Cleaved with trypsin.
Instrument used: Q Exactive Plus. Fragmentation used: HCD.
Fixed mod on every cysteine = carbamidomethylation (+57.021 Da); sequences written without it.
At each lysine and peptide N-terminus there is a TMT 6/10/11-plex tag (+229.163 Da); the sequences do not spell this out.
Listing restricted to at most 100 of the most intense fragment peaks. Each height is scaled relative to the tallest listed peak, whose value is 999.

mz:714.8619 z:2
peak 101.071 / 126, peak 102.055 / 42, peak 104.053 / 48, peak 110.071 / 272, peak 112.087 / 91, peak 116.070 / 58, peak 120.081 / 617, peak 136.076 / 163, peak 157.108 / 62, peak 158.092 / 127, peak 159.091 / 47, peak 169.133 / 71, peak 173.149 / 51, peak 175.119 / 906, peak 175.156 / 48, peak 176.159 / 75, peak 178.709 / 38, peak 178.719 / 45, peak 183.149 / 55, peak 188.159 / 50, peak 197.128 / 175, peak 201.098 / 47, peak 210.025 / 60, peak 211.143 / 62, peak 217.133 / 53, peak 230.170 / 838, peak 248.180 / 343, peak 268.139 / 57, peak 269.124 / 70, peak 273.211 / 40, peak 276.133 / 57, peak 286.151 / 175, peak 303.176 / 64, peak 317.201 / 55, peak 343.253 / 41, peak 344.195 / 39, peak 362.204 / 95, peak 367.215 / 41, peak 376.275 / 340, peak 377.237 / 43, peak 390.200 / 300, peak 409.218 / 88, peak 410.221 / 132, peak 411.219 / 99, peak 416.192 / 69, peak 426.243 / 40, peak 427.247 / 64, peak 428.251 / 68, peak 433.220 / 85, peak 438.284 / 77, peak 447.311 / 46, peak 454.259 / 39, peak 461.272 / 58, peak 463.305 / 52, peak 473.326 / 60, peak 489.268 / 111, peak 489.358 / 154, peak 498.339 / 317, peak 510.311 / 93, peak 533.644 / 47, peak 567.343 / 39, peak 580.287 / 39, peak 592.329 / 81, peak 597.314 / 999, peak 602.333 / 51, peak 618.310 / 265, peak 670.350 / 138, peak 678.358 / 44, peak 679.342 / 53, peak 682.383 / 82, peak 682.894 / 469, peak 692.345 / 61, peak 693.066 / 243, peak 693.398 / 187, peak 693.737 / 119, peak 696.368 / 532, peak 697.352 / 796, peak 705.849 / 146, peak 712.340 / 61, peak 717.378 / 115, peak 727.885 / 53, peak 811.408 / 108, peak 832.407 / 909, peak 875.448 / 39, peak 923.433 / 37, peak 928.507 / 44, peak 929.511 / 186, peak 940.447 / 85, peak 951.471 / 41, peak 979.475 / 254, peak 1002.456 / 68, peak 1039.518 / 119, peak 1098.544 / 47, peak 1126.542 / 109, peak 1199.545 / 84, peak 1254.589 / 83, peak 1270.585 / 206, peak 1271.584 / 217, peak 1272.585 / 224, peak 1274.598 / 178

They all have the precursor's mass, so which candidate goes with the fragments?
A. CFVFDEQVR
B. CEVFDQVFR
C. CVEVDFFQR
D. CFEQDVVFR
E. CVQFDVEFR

Selected: C, CVEVDFFQR.

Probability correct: 99%
Labelled peaks: 597.314 = y4, 832.407 = b5, 175.119 = y1, 230.170 = cleaved tag, 120.081 = imm. F, 390.200 = b1, 618.310 = b3, 979.475 = b6, 286.151 = y2-NH3, 705.849 = precursor-H2O^2, 158.092 = y1-NH3, 101.071 = imm. Q, 1039.518 = y8, 717.378 = b4, 489.268 = b2, 1126.542 = b7, 811.408 = y6, 362.204 = a1, 112.087 = imm. R-NH3, 940.447 = y7, 433.220 = y3-NH3, 1254.589 = b8, 303.176 = y2, 157.108 = y1-H2O, 712.340 = y5, 461.272 = a2, 1098.544 = a7, 102.055 = imm. E, 580.287 = y4-NH3